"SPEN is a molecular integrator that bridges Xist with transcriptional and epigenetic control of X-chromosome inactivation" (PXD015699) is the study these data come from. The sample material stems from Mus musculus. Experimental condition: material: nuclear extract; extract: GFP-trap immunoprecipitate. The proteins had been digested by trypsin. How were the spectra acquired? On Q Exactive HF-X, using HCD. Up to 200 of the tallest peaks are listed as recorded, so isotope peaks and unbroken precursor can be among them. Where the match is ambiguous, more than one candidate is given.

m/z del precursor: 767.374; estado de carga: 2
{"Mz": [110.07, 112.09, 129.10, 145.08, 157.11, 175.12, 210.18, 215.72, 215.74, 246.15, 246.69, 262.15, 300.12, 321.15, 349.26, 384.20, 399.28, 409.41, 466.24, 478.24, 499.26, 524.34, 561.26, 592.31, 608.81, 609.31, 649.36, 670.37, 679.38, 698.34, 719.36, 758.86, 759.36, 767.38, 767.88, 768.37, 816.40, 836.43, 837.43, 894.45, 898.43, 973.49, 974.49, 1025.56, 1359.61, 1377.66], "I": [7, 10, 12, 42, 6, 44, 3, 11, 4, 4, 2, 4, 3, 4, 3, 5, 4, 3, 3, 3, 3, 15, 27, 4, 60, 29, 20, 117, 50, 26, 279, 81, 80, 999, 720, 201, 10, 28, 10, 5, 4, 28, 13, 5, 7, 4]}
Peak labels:
175.12 y1 +R
466.24 y3 +QY
836.43 y7
973.49 y8 +H
608.81 y10^2 +SR
561.26 b5
894.45 b8 +HPV
1359.61 b12
157.11 y1-18
321.15 y2-17
478.24 y8-18^2
300.12 b3-18
758.86 p-17^2
767.38 p^2
110.07 H immonium
112.09 R-17 immonium
609.31 y10^2 iso1
759.36 p-17^2 iso1
767.88 p^2 iso1
837.43 y7 iso1
974.49 y8 iso1
Rank 1: TSESRHPVSSQYR [99%]
Molecular formula: C63H100N22O23; Calculated mass: 1532.7332 Da; Intensity explained: 72%; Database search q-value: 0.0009; Protein match: Doublesex- and mab-3-related transcription factor 1 (Dmrt1, Q9QZ59); Position in protein: 275-287; Measured neutral mass: 1532.733 Da